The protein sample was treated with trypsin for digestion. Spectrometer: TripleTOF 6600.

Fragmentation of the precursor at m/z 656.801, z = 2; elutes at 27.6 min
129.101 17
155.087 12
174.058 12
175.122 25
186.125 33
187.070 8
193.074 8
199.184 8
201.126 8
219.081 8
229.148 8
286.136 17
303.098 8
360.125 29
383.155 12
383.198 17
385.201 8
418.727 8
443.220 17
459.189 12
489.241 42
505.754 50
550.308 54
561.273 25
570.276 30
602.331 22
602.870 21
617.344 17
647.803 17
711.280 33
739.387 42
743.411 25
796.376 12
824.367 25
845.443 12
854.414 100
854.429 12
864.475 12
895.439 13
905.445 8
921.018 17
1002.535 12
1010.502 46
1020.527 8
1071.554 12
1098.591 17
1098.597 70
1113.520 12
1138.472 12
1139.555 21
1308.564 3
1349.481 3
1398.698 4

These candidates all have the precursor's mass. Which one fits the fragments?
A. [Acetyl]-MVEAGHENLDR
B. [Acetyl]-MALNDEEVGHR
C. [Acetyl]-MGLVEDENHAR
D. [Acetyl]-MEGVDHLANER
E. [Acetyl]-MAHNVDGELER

The answer is D. b and y ion matches: 5 for A, 5 for B, 5 for C, 16 for D and 5 for E.

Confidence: almost certain, 99%
Explained peaks:
174.058,b1
175.122,y1
303.098,b2
360.125,b3
459.189,b4
489.241,y4
505.754,y9++
561.273,y10-H2O++
570.276,y10++
602.331,y5
647.803,parent-H2O++
711.280,b6
739.387,y6
824.367,b7
854.414,y7
1010.502,y9
1138.472,b10
1139.555,y10